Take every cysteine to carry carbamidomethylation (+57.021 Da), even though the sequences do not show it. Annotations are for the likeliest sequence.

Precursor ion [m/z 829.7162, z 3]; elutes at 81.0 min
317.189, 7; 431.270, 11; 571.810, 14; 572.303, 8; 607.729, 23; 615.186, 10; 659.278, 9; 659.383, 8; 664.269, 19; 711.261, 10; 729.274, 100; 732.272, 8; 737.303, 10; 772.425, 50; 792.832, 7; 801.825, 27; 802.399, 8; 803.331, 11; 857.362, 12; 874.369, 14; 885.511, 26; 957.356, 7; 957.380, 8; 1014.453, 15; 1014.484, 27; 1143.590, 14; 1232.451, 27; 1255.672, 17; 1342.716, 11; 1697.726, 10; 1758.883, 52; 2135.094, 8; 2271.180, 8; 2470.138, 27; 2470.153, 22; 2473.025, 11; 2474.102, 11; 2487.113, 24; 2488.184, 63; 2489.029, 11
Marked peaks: 317.189 (y3 +AAR), 772.425 (y7), 885.511 (y8 +L), 571.810 (y10 2+ +QE), 1255.672 (y11 +I), 1342.716 (y12 +S), 1758.883 (y16), 729.274 (b6), 957.380 (b8 +PM), 1232.451 (b11 +GMS), 737.303 (b13 2+ +IQ), 801.825 (b14 2+ +E), 711.261 (b6-H2O), 607.729 (b11-H2O 2+), 664.269 (b12-H2O 2+), 792.832 (b14-H2O 2+), 1697.726 (b15-H2O)
Possible peptides: {"HCGCTIPMGMSIQELNDIIAAR": "90%"}
Calculated mass: 2486.1538 Da
Mass error: -10.9 ppm
Matched intensity: 55%
Cleavages seen: 9 of 21
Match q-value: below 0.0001
Order not shown by the fragments: H1-I6, P7-M8, G9-M10, N16-I19, A20-R22

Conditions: Digestion enzyme: trypsin.